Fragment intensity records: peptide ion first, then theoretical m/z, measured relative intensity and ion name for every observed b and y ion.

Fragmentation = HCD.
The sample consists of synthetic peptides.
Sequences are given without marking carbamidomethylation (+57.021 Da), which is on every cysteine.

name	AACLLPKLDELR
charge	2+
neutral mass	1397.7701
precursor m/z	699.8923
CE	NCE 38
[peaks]
(143.081; 50) <b2+>
(175.119; 140) <y1+>
(288.203; 200) <y2+>
(303.112; 629) <b3+>
(416.196; 90) <b4+>
(417.246; 180) <y3+>
(435.756; 70) <y7++>
(492.298; 20) <y8++>
(532.273; 40) <y4+>
(628.855; 10) <y10++>
(645.357; 90) <y5+>
(773.452; 80) <y6+>
(870.504; 999) <y7+>
(983.588; 180) <y8+>
(1096.672; 90) <y9+>
(1256.703; 30) <y10+>

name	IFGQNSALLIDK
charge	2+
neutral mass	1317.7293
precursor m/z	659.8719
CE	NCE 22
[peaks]
(147.113; 30) <y1+>
(261.160; 470) <b2+>
(262.140; 220) <y2+>
(318.181; 70) <b3+>
(375.224; 130) <y3+>
(446.240; 70) <b4+>
(488.308; 110) <y4+>
(501.285; 30) <y9++>
(529.796; 90) <y10++>
(560.283; 40) <b5+>
(601.392; 60) <y5+>
(603.330; 509) <y11++>
(647.315; 10) <b6+>
(672.429; 70) <y6+>
(718.352; 30) <b7+>
(759.461; 110) <y7+>
(831.436; 40) <b8+>
(873.504; 230) <y8+>
(944.520; 70) <b9+>
(1001.563; 60) <y9+>
(1057.604; 80) <b10+>
(1058.584; 999) <y10+>
(1172.631; 20) <b11+>
(1205.652; 110) <y11+>

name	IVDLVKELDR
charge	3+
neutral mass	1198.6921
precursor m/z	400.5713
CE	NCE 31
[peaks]
(175.119; 470) <y1+>
(213.160; 160) <b2+>
(290.146; 60) <y2+>
(328.187; 390) <b3+>
(330.687; 220) <y5++>
(380.222; 250) <y6++>
(403.230; 190) <y3+>
(436.764; 290) <y7++>
(494.277; 799) <y8++>
(532.273; 689) <y4+>
(543.811; 549) <y9++>
(660.367; 999) <y5+>
(759.436; 460) <y6+>
(872.520; 90) <y7+>
(987.547; 80) <y8+>